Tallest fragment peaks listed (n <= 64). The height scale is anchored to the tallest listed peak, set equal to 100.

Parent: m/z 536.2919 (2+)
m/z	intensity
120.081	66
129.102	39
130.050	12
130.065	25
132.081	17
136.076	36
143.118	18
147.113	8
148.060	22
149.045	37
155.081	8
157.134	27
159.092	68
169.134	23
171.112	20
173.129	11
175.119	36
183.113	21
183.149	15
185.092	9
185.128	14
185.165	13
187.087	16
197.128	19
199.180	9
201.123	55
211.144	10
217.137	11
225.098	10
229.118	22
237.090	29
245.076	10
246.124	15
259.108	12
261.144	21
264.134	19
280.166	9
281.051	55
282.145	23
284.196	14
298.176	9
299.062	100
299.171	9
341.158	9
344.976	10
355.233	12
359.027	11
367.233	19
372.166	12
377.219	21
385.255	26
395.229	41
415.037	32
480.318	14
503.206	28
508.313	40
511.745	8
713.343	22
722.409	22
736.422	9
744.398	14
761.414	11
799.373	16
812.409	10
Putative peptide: EVVPPSIIMS (45%)
Measured neutral mass: 1070.569 Da
Fragment ions: 201.123: a2, 237.090: y2, 229.118: b2, 722.409: b7, 744.398: y7

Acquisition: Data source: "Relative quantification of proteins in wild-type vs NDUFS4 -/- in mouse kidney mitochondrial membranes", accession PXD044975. The sample originates from Mus musculus. Sample conditions: material: kidney mitochondrial membranes; genotype: wild type; health: healthy; time: age 4-5 weeks. The protease here was trypsin. Instrument used: Q Exactive HF. Fragmentation used: HCD.